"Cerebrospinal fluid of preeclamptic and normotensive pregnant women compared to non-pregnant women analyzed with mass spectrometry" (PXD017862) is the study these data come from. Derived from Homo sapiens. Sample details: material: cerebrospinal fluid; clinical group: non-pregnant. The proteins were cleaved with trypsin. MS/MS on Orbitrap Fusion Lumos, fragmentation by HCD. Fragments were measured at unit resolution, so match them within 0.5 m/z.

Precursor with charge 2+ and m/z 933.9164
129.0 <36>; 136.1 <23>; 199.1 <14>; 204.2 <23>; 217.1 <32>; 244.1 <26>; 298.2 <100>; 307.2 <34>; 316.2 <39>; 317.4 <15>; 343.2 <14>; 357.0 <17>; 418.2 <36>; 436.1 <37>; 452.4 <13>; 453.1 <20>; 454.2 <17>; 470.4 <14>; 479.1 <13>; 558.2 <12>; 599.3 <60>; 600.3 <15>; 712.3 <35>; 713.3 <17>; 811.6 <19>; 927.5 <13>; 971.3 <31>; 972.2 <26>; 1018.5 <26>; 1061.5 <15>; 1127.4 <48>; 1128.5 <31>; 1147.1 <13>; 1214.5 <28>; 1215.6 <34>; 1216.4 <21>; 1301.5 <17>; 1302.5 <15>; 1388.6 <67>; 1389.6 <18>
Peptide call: N[Deamidated]TVYSSSGVC[Carbamidomethyl]VLYEC[Carbamidomethyl]K
Certainty: 98%
Other contenders: n/a
Modified residues: deamidation on N1, carbamidomethylation on C10 and carbamidomethylation on C15 | Formula: C79H123N19O29S2 | Cleavages seen: 12 of 15 | Protein: Protein kinase C-binding protein NELL2 (NELL2, Q99435) | Position in protein: 347-362 | Measured neutral mass: 1865.818 Da
Fragment ions: 307.2 is y2; 436.1 is y3; 599.3 is y4; 712.3 is y5; 811.6 is y6; 971.3 is y7; 1127.4 is y9; 1214.5 is y10; 1301.5 is y11; 1388.6 is y12; 217.1 is b2; 316.2 is b3; 479.1 is b4; 129.0 is y1-H2O; 418.2 is y3-H2O; 199.1 is b2-H2O; 298.2 is b3-H2O; 136.1 is Y immonium; 600.3 is y4 isotope; 713.3 is y5 isotope; 1128.5 is y9 isotope; 1302.5 is y11 isotope; 1389.6 is y12 isotope